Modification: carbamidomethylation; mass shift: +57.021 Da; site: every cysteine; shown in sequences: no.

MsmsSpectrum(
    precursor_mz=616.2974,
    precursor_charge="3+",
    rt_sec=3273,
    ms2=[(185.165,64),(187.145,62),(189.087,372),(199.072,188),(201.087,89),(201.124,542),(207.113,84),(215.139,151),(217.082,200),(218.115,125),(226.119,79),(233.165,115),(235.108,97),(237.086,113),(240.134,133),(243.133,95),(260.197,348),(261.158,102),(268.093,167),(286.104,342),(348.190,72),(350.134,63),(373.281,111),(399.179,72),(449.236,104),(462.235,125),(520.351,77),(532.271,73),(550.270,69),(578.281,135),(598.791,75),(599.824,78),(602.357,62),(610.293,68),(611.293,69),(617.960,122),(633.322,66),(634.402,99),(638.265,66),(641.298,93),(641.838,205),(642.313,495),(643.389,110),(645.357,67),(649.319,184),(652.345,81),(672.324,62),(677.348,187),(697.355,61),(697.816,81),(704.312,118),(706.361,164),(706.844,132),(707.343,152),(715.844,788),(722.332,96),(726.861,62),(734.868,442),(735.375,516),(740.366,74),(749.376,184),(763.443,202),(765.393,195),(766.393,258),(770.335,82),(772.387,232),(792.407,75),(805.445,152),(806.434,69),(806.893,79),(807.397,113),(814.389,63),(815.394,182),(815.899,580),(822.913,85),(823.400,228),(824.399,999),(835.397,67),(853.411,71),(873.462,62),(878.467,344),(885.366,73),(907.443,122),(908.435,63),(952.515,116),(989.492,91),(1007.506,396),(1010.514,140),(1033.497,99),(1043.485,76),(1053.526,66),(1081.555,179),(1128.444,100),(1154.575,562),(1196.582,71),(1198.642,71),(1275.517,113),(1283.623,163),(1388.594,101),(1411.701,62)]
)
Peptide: DTSLFSDEFKVETSNK
How sure: almost certain
Modifications: none | Bonds covered: 13 of 15 | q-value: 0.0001 | Protein match: Disintegrin and metalloproteinase domain-containing protein 10 (ADAM10, O14672) | Residues the ladder does not order: D1-T2, N15-K16
Peak labels: 189.087 a2, 199.072 b2-H2O, 217.082 b2, 261.158 y2, 286.104 b3-H2O, 348.190 y3, 350.134 FSD internal, 449.236 y4, 532.271 y9-H2O^2, 578.281 y5, 598.791 y10^2, 610.293 prec-H2O^3, 642.313 y11^2, 677.348 y6, 706.844 y12-H2O^2, 707.343 y12-NH3^2, 715.844 y12^2, 772.387 y13^2, 805.445 y7, 806.893 y14-H2O^2, 807.397 y14-NH3^2, 815.899 y14^2, 952.515 y8, 1081.555 y9, 1196.582 y10, 1283.623 y11

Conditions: Sample from Homo sapiens. Experimental condition: health: colorectal cancer. The digesting enzyme was trypsin. MS instrument: Q Exactive | fragmentation: HCD.